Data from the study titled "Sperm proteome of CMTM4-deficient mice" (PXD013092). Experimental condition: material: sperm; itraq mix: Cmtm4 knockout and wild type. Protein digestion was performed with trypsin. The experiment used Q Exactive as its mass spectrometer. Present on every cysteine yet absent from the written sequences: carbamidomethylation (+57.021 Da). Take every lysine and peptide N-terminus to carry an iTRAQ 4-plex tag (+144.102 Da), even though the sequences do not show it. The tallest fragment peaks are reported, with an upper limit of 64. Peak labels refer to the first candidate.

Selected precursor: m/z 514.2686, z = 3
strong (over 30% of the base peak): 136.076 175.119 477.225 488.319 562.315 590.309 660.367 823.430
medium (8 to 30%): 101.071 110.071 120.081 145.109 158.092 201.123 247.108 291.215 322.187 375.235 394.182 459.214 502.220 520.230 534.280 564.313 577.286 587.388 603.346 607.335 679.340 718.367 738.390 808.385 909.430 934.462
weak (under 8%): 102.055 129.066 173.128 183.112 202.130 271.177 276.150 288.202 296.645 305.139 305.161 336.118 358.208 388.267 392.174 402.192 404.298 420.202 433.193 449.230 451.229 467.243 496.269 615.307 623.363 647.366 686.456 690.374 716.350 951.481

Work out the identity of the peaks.
101.071 = imm Q; 136.076 = imm Y; 145.109 = whole tag; 158.092 = y1-NH3; 173.128 = internal-IS-CO; 175.119 = y1; 183.112 = internal-IS-H2O; 201.123 = internal-IS; 271.177 = y2-NH3; 276.150 = b1; 288.202 = y2; 336.118 = internal-YGD; 358.208 = y3-NH3; 375.235 = y3; 402.192 = b3-H2O; 420.202 = b3; 449.230 = a4; 459.214 = b4-H2O; 467.243 = y8-H2O²⁺; 477.225 = b4; 488.319 = y4; 562.315 = a5; 590.309 = b5; 603.346 = y5; 660.367 = y6; 690.374 = a6; 718.367 = b6; 823.430 = y7; 934.462 = y8-NH3; 951.481 = y8

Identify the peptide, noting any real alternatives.
MGSGIQYGDISLR (confidence 99%)

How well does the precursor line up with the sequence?
Compared with the calculated m/z (514.2685), the error amounts to +0.2 ppm.

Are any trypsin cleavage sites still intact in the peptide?
The peptide contains none.

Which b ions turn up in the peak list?
b1, b3, b4, b5 and b6.